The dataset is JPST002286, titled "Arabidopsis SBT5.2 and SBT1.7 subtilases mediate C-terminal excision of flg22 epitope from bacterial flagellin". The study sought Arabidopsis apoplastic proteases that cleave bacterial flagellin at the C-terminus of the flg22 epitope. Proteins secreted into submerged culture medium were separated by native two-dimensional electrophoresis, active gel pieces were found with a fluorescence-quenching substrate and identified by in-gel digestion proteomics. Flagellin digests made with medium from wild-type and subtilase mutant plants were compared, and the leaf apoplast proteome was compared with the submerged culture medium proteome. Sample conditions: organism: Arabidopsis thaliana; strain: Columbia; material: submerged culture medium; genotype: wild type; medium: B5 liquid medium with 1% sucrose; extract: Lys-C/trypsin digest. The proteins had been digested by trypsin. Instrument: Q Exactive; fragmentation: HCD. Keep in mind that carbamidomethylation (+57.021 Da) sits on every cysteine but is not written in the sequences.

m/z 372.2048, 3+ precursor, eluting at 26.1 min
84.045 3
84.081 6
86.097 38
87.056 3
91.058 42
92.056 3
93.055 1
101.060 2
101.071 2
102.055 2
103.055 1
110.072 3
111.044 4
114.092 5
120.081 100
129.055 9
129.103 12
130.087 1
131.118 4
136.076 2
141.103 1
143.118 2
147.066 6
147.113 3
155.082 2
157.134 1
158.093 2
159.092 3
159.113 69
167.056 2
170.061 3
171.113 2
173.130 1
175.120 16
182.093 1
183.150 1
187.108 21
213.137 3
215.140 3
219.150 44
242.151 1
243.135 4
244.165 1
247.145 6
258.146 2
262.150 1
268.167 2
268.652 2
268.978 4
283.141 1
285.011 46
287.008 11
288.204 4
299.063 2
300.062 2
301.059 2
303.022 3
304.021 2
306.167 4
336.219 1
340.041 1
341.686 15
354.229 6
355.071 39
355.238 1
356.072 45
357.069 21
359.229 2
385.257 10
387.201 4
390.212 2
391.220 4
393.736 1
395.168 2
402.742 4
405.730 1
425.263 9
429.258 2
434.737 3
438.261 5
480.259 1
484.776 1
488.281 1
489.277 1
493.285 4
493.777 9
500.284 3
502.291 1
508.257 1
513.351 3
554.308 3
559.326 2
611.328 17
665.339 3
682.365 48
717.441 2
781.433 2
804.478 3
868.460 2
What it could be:
1) FVSVAGEHIR 0.99
Modified residues: none
Calculated monoisotopic mass: 1113.5931 Da
Observed mass: 1113.593 Da
Peak assignments:
y1 175.120
y2 288.204
y3 425.263
y3++ 213.137
y4 554.308
y5 611.328
y5++ 306.167
y6 682.365
y6++ 341.686
y7 781.433
y7++ 391.220
y8 868.460
y8++ 434.737
b2 247.145
y1-NH3 158.093
y4-H2O++ 268.652
y6-NH3 665.339
a2 219.150
internal SVA 258.146
internal AGEH 395.168
imm(E-H2O) 84.045
imm(L/I) 86.097
imm(E) 102.055
imm(H) 110.072
imm(F) 120.081